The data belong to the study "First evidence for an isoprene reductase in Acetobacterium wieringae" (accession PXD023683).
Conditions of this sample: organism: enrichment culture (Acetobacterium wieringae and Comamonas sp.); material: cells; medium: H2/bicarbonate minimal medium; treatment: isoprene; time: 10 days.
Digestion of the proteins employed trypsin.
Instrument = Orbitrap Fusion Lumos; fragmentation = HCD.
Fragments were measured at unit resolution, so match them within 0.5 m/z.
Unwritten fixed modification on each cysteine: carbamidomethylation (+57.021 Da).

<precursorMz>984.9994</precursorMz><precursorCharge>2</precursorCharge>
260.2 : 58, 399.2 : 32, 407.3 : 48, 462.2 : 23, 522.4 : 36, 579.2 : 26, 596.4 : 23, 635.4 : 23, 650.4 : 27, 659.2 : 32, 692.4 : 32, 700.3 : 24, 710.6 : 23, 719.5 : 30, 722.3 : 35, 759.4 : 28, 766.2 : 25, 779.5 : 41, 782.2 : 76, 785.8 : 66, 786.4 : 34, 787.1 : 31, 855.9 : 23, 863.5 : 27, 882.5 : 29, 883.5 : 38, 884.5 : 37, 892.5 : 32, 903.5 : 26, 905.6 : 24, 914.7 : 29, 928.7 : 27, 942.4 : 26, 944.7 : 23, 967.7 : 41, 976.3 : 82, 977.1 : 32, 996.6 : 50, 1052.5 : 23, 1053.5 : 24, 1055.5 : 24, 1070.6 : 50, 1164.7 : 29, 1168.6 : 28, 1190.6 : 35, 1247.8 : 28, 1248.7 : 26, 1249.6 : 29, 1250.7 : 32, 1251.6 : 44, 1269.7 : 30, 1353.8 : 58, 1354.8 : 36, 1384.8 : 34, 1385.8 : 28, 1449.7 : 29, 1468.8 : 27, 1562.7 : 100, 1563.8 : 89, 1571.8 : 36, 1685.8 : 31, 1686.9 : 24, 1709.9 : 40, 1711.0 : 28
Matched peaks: nothing assigned
ID: none found